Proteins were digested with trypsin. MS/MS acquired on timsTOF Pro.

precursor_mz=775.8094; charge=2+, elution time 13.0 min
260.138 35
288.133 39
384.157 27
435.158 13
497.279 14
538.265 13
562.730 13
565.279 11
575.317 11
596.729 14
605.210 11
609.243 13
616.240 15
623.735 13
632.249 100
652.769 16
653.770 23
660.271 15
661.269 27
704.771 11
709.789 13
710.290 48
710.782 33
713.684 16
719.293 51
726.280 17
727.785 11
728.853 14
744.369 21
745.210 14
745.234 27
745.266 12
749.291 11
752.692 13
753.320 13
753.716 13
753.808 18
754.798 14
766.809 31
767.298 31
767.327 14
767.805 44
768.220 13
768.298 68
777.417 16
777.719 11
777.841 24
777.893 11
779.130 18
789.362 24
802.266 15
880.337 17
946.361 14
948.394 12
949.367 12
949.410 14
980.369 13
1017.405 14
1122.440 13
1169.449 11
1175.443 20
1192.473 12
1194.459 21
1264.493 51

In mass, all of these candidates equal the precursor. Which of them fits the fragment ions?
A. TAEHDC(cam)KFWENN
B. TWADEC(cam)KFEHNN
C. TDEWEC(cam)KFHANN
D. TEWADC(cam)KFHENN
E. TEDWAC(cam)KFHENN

B fits best.

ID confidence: secure
Ion assignments: y3 +HNN at 384.157, y5 +FE at 660.271, y7 +C(cam)K at 948.394, y9 +DE at 1192.473, y9++ at 596.729, y10++ +A at 632.249, b2 +TW at 288.133, b10++ at 652.769, b11++ +N at 709.789, y9-NH3 at 1175.443, y10-NH3++ at 623.735, b6-H2O at 745.266, a2 at 260.138, precursor-H2O++ at 766.809, precursor-NH3++ at 767.298, precursor-NH3++ isotope at 767.805